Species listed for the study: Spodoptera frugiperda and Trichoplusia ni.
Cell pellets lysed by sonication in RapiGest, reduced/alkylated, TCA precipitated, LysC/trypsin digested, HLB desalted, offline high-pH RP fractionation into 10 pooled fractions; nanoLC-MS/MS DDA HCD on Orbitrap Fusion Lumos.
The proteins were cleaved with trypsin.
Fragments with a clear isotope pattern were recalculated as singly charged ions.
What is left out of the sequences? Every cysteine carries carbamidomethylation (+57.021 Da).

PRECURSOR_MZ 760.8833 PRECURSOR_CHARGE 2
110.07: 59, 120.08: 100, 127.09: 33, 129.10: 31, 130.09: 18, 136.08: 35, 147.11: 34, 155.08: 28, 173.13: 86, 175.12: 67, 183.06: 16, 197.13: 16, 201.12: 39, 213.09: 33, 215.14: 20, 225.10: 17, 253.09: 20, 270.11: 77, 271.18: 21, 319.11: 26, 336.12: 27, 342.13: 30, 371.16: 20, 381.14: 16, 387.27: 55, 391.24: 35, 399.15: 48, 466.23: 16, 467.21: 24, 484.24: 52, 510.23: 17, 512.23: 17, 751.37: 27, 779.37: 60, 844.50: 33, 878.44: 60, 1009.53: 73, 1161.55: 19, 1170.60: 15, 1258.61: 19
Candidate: GPDELPSAIADSHVI
P(correct): 0.80
Fragment ions:
ion	m/z
Imm-H	110.07
a2	127.09
b2	155.08
b3	270.11
int(PDE)	342.13
a4	371.16
b4-H2O	381.14
b4	399.15
a5	484.24
b5	512.23
y10	1009.53